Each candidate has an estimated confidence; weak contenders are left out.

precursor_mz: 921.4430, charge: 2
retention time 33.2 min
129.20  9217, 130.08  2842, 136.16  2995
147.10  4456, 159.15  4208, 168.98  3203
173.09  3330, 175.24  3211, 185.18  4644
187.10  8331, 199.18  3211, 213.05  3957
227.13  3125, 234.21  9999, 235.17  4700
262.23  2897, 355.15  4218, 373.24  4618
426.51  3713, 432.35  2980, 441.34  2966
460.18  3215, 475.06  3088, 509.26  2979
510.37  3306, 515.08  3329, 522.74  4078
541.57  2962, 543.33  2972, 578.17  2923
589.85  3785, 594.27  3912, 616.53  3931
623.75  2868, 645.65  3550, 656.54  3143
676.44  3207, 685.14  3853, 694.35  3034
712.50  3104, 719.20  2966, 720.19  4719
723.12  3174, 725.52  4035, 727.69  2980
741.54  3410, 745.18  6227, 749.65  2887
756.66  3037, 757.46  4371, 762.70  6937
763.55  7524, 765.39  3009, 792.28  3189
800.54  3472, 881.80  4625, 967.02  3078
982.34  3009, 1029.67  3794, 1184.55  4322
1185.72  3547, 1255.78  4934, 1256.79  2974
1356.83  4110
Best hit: GEEGITASSEGVSQYLSK (99%)
Modifications: none
Monoisotopic mass: 1840.8691 Da
Precursor mass error: +1.3 ppm
Explained intensity: 32%
Protein match: Alkyl hydroperoxide reductase C (BU182, P57279)
Measured neutral mass: 1840.871 Da
Residues the ladder does not order: G1-E2, E3-G4, S8-E10, G11-V12, S13-Q14, Y15-L16
Fragment annotation:
129.20  9217 y1-H2O, 130.08  2842 n/a, 136.16  2995 imm Y
147.10  4456 y1, 159.15  4208 a2, 168.98  3203 n/a
173.09  3330 n/a, 175.24  3211 n/a, 185.18  4644 n/a
187.10  8331 b2, 199.18  3211 n/a, 213.05  3957 n/a
227.13  3125 n/a, 234.21  9999 y2, 235.17  4700 n/a
262.23  2897 n/a, 355.15  4218 b4-H2O, 373.24  4618 b4
426.51  3713 n/a, 432.35  2980 n/a, 441.34  2966 n/a
460.18  3215 n/a, 475.06  3088 n/a, 509.26  2979 n/a
510.37  3306 y4, 515.08  3329 n/a, 522.74  4078 n/a
541.57  2962 n/a, 543.33  2972 n/a, 578.17  2923 n/a
589.85  3785 n/a, 594.27  3912 n/a, 616.53  3931 n/a
623.75  2868 n/a, 645.65  3550 n/a, 656.54  3143 n/a
676.44  3207 n/a, 685.14  3853 n/a, 694.35  3034 n/a
712.50  3104 n/a, 719.20  2966 n/a, 720.19  4719 n/a
723.12  3174 n/a, 725.52  4035 y6, 727.69  2980 n/a
741.54  3410 n/a, 745.18  6227 n/a, 749.65  2887 n/a
756.66  3037 n/a, 757.46  4371 n/a, 762.70  6937 n/a
763.55  7524 n/a, 765.39  3009 n/a, 792.28  3189 n/a
800.54  3472 n/a, 881.80  4625 y8, 967.02  3078 n/a
982.34  3009 n/a, 1029.67  3794 n/a, 1184.55  4322 y11
1185.72  3547 y11 13C, 1255.78  4934 y12, 1256.79  2974 y12 13C
1356.83  4110 y13

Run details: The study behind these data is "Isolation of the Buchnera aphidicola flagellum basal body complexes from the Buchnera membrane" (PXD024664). The origin of the sample is Buchnera aphidicola str. APS (Acyrthosiphon pisum). Buchnera cells isolated from pea aphids, lysed (lysozyme, EDTA, Triton, DNase), pH 10, 5000g spins, 30,000g pellet in TET buffer; SDS-PAGE bands excised; C18 nanoLC-MS/MS on Orbitrap Fusion, HCD; SEQUEST/Proteome Discoverer. The sample: strain: APS (symbiont of Acyrthosiphon pisum); material: Buchnera cells isolated from pea aphids; host: Acyrthosiphon pisum line LSR1, 4th instar. Enzyme: trypsin. Instrument used: Orbitrap Fusion. Fragments were measured at unit resolution, so match them within 0.5 m/z.